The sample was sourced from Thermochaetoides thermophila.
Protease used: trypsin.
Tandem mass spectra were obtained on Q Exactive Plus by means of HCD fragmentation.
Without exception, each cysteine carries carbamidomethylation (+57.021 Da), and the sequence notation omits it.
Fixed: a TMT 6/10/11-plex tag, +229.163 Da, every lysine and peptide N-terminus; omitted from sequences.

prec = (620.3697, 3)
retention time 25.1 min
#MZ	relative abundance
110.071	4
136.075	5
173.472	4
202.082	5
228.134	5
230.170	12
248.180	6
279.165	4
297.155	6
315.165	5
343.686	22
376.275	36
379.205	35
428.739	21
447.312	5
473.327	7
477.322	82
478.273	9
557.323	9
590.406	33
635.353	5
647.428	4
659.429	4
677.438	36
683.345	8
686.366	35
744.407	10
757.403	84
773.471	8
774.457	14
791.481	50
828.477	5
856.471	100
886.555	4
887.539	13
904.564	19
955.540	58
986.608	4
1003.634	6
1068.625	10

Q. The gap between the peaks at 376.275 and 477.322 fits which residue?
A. That is a gap of 101.047, so it matches threonine (T) (residue mass 101.048).

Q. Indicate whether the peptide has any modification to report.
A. No, nothing to report.

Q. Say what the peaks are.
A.
m/z 376.275: y1+
m/z 477.322: y2+
m/z 590.406: y3+
m/z 677.438: y4+
m/z 791.481: y5+
m/z 904.564: y6+
m/z 1003.634: y7+
m/z 557.323: b3+
m/z 686.366: b4+
m/z 757.403: b5+
m/z 856.471: b6+
m/z 955.540: b7+
m/z 1068.625: b8+
m/z 659.429: y4-H2O+
m/z 773.471: y5-H2O+
m/z 774.457: y5-NH3+
m/z 886.555: y6-H2O+
m/z 887.539: y6-NH3+
m/z 986.608: y7-NH3+
m/z 828.477: a6+
m/z 202.082: int(NS)
m/z 228.134: int(LN)
m/z 297.155: int(LNS-H2O)
m/z 315.165: int(LNS)
m/z 230.170: cleaved tag

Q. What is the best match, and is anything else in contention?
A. QAQEAVVLNSLTK - 0.99

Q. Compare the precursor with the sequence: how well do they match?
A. A theoretical m/z of 620.3716 puts the error at -3.1 ppm.